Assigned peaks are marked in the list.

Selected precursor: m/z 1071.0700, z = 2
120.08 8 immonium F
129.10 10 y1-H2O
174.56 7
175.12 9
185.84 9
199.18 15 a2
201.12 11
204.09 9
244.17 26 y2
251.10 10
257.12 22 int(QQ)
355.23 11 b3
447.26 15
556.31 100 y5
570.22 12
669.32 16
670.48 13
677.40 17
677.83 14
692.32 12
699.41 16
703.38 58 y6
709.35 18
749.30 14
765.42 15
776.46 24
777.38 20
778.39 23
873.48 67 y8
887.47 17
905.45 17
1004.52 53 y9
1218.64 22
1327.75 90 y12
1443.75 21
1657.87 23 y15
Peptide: LLQQSQDPLLMGLFPTNPK isolated at M+1
Posterior probability: 0.55
Competing matches: LLQQ[Deamidated]SQDPLLMGLFPTNPK, 0.25
Taxon: Homo sapiens
Neutral mass: 2140.125 Da (M+1 peak)

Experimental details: The biological source of the sample is Homo sapiens. Protein digestion was performed with trypsin. Fragmentation: HCD.